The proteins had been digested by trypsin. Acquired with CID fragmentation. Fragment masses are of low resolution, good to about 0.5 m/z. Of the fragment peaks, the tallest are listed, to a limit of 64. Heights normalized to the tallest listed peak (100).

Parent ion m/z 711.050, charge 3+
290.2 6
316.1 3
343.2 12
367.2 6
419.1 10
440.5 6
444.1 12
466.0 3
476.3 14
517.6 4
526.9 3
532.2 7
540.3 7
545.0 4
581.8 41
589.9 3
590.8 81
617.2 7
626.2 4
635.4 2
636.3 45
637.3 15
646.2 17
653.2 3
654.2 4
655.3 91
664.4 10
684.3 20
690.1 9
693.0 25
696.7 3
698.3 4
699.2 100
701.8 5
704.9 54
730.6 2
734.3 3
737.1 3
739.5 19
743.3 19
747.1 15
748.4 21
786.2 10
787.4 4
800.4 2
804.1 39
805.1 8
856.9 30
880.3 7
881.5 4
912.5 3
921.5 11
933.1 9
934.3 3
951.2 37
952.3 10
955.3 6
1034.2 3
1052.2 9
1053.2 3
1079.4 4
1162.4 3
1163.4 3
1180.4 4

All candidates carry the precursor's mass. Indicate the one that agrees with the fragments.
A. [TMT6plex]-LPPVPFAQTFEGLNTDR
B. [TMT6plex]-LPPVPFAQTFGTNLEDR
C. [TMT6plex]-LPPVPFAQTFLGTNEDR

[TMT6plex]-LPPVPFAQTFGTNLEDR, candidate B. Series b and y, matched ions: 15 for A, 19 for B and 16 for C.

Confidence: 99%
What each peak is: 655.3 b10-H2O++ | 590.8 y10++ or b9++ | 704.9 precursor-H2O+++ | 636.3 b4 | 581.8 b9-H2O++ or y10-H2O++ | 804.1 y7 | 951.2 y8 | 856.9 b14++ | 693.0 b11++ | 748.4 y13++ | 743.3 b12++ | 646.2 y5 | 747.1 y6 | 637.3 b4 isotope | 476.3 y8++ | 343.2 b1 | 921.5 b15++ | 952.3 y8 isotope | 419.1 y3 | 786.2 y7-H2O | 664.4 b10++ | 1052.2 y9 | 805.1 y7 isotope | 880.3 b6 | 532.2 y4 | 540.3 b8++ | 1079.4 b8 | 626.2 y11++ | 1053.2 y9 isotope | 800.4 b13++